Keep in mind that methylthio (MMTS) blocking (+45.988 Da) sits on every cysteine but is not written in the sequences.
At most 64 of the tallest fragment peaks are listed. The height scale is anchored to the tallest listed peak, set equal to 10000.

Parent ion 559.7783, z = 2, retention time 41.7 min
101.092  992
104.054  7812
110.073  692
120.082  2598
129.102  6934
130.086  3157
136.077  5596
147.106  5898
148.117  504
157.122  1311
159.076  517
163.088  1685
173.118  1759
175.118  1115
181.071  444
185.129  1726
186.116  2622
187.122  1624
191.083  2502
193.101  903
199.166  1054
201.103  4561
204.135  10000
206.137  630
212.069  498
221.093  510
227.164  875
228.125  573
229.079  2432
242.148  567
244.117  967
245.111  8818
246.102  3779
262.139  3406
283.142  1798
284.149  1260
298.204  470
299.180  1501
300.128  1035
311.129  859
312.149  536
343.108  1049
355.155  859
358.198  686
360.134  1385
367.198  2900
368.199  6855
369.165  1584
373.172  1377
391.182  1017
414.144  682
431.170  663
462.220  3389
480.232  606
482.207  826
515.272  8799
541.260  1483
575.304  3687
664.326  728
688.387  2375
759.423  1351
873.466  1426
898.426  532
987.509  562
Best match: MNNAILAEDK
Match confidence: 99%
Mods: none; Formula: C46H79N13O17S; Calculated monoisotopic mass: 1117.5438 Da; Precursor mass error: -1.5 ppm; Matched intensity: 35%; Cleavages seen: 8 of 9; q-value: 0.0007; Source protein: Adenosine kinase (KY290_005685, A0ABQ7WEV5); Protein positions: 33-42; Neutral mass: 1117.542 Da; Order taken from the database: D9-K10
Assigned peaks:
mz,ion
104.05,immonium M
129.10,y1-H2O
130.09,y1-NH3
245.11,y2-NH3
262.14,y2
300.13,int. NNA
343.11,b3-NH3
360.13,b3
373.17,y3-H2O
391.18,y3
414.14,b4-NH3
431.17,b4
462.22,y4
575.30,y5
688.39,y6
759.42,y7
873.47,y8
987.51,y9

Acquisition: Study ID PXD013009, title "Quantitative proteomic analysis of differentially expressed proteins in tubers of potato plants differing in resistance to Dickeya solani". Sample from Solanum tuberosum. Protease: trypsin. Note that the instrument was Q Exactive.